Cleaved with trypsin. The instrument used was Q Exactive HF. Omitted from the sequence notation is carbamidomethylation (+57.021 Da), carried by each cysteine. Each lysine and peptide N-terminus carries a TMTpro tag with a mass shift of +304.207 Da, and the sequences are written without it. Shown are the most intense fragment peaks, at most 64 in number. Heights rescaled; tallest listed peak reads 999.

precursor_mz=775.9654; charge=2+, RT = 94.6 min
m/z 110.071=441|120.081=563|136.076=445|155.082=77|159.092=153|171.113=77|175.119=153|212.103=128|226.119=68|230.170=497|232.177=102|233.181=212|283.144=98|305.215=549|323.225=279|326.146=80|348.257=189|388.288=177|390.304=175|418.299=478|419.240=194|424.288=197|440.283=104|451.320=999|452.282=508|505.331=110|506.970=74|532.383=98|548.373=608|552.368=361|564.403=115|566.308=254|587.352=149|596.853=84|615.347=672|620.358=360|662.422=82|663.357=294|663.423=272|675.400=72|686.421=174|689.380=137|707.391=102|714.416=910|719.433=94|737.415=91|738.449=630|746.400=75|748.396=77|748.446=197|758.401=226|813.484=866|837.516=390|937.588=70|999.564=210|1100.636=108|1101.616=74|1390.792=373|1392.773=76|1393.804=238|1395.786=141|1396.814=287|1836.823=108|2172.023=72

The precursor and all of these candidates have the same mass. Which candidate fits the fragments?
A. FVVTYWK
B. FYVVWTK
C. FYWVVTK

The answer is B, FYVVWTK. The b and y ion matches total 2 for A, 9 for B and 5 for C.

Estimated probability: 99%
Peak annotations: 451.32 (y1), 552.37 (y2), 738.45 (y3), 837.52 (y4), 452.28 (b1), 615.35 (b2), 714.42 (b3), 813.48 (b4), 999.56 (b5), 424.29 (a1), 587.35 (a2), 686.42 (a3), 120.08 (immonium F), 136.08 (immonium Y), 159.09 (immonium W), 305.22 (cleaved tag)